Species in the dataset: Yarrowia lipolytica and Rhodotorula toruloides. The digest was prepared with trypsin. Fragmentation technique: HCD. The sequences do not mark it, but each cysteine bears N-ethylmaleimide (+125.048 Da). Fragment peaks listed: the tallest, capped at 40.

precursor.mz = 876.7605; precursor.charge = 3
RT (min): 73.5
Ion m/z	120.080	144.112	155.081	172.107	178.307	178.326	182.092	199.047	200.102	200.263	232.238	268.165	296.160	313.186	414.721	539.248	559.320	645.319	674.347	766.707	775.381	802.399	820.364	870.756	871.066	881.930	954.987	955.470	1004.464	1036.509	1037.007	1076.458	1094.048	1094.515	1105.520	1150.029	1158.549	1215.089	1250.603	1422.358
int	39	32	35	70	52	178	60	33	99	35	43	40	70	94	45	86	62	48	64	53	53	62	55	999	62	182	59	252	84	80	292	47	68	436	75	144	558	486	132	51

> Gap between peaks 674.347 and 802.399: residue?
The step is 128.052; glutamine (Q) has residue mass 128.059 and matches it.

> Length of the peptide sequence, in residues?
Its length is 23 residues.

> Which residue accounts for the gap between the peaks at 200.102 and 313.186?
Difference 113.084, in line with leucine or isoleucine (L/I) (residue mass 113.084).

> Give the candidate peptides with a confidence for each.
QAIQDYFGRPLSFTSN[+0.9840]QDEAIAR
Confidence in the match: fairly high, 95%

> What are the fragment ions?
870.756	prec-H2O(3+)
1158.549	y20(2+)
1215.089	y21(2+)
1094.515	y19(2+)
1037.007	y18(2+)
955.470	y17(2+)
881.930	y16(2+)
1150.029	y20-NH3(2+)
1250.603	y22(2+)
200.102	b2
313.186	b3
539.248	b5-NH3
1004.464	y9
1105.520	y10
296.160	b3-NH3
172.107	a2
674.347	y6
559.320	y5
802.399	y7
182.092	b2-H2O
775.381	y14(2+)
120.080	immonium F